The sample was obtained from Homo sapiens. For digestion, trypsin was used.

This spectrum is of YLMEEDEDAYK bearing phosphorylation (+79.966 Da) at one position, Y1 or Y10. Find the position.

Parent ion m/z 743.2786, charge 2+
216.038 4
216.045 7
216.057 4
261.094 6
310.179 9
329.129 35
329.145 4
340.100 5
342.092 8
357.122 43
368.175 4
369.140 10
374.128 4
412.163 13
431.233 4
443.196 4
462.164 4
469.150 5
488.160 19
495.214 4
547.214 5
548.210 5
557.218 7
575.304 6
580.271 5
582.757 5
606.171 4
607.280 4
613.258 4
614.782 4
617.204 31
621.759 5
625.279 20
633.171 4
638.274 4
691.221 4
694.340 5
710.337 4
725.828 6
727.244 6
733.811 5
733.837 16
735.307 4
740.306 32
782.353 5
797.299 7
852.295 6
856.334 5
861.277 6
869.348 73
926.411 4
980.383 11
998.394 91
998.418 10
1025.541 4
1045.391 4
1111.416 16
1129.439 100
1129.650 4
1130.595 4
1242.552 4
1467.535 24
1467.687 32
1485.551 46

The assignment to Y1 agrees with y7 at 869.348, y8 at 998.394 and y9 at 1129.439, while the assignment to Y10 does not. The modification is located at Y1, i.e. Y(+79.97)LMEEDEDAYK.

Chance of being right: 0.99
Explained peaks: y2 +YK at 310.179; y5 +EDA at 625.279; y6 +D at 740.306; y7 +E at 869.348; y8 +E at 998.394; y9 +M at 1129.439; y10^2 +L at 621.759; b2 +Y(+79.97)L at 357.122; b3 +M at 488.160; b4 +E at 617.204; b6 +ED at 861.277; y5-H2O at 607.280; y8-H2O at 980.383; y9-H2O at 1111.416; y10-NH3^2 at 613.258; a1 at 216.045; a2 at 329.129; precursor at 1485.551